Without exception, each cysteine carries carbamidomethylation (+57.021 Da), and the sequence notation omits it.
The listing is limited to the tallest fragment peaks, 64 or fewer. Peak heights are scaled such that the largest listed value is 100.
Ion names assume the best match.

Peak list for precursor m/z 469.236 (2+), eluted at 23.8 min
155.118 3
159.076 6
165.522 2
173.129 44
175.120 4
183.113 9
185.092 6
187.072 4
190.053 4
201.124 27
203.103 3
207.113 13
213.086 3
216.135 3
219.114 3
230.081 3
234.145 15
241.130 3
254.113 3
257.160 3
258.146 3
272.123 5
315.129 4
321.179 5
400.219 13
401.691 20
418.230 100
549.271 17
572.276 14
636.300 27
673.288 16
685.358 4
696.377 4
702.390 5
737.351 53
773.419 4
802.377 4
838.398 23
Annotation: 234.145 is y2; 321.179 is y3; 418.230 is y4; 549.271 is y5; 636.300 is y6; 737.351 is y7; 838.398 is y8; 201.124 is b2; 216.135 is y2-H2O; 400.219 is y4-H2O; 183.113 is b2-H2O; 173.129 is a2; 185.092 is internal-PS; 203.103 is internal-TT; 254.113 is internal-PSS-H2O; 272.123 is internal-PSS
Ranked matches:
* VTTSMPSSK 0.99
Modifications: none
Formula: C38H68N10O15S
Theoretical neutral mass: 936.4586 Da
Matched intensity: 73%
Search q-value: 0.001
Residues whose order the peaks leave open: S8-K9

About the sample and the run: Proteolysis was carried out with trypsin. Which instrument? Q Exactive.